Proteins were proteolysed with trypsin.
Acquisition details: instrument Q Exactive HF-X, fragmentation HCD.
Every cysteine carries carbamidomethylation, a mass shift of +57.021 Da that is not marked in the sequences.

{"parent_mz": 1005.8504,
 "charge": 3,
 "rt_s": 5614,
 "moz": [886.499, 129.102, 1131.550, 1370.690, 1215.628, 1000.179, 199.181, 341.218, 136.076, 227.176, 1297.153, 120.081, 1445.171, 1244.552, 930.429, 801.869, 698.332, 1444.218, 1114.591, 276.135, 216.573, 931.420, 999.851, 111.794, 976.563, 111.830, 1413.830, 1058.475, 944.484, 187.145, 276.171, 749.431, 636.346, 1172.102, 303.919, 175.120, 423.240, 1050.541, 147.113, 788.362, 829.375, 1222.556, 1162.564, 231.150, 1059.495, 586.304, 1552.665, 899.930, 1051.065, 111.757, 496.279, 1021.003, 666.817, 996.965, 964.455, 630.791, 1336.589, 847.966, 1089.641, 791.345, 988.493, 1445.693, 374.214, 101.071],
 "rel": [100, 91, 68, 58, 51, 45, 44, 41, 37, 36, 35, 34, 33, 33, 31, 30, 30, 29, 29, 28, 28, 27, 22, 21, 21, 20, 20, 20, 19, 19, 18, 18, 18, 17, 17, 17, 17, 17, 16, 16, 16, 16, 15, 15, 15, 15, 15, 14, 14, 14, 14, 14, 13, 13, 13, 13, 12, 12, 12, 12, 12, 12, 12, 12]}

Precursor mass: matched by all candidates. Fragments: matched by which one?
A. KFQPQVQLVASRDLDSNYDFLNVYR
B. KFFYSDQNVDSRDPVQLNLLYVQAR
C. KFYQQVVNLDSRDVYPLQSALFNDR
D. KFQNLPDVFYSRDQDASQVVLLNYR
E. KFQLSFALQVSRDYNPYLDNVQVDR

Candidate B, KFFYSDQNVDSRDPVQLNLLYVQAR. Matched b and y fragment ions: 4 for A, 21 for B, 5 for C, 4 for D and 4 for E.

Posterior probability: 99%
Peaks accounted for: 101.07 -> imm Q; 120.08 -> imm F; 136.08 -> imm Y; 175.12 -> y1; 199.18 -> int. LL-CO; 227.18 -> int. LL; 276.17 -> b2; 341.22 -> int. VQL; 374.21 -> y3; 423.24 -> b3; 586.30 -> b4; 636.35 -> y5; 749.43 -> y6; 788.36 -> b6; 801.87 -> b13++; 886.50 -> y15++; 899.93 -> b15++; 976.56 -> y8; 999.85 -> precursor-H2O+++; 1000.18 -> precursor-NH3+++; 1089.64 -> y9; 1114.59 -> y19++; 1172.10 -> y20++; 1215.63 -> y21++; 1244.55 -> b10; 1297.15 -> y22++; 1370.69 -> y23++; 1413.83 -> y12; 1444.22 -> y24++